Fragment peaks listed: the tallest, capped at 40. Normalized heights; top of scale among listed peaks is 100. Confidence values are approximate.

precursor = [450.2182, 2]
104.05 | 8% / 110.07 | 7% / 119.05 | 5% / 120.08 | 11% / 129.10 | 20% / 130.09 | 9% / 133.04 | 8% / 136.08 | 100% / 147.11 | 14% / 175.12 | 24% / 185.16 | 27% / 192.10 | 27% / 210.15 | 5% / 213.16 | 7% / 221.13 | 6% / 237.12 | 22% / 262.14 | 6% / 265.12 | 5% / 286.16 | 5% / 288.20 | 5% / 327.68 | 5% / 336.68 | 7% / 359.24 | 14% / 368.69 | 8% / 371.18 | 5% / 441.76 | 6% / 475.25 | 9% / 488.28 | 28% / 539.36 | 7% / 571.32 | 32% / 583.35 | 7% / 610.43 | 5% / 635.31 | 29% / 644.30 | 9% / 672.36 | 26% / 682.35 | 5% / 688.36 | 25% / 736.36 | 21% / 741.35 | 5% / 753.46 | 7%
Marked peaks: y1 +R 175.12 | y2 +L 288.20 | y3 +A 359.24 | y4 +E 488.28 | y5 +M[Oxidation] 635.31 | y6 +T 736.36 | y6^2 368.69 | b2 +YT 265.12 | y5-64 571.32 | y6-64 672.36 | y6-64^2 336.68 | a2 237.12 | imm M 104.05 | imm Y 136.08
Best hit: YTM[Oxidation]EALR
Confidence: 0.99
Modified residues: oxidation on M3 | Elemental formula: C38H62N10O13S | Precursor mass error: -0.0 ppm | Bond coverage: 6 of 6 | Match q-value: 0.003 | From protein: Alpha-actinin-1-like (LOC116297027, A0A6P8HXB0) | Position in protein: 696-702

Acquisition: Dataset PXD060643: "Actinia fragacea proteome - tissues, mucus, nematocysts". Sample source (organism): Actinia fragacea. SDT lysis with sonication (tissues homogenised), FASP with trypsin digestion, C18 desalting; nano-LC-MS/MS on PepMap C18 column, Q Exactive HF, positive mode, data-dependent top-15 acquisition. The protein sample was treated with trypsin for digestion. The peptides were measured on Q Exactive HF.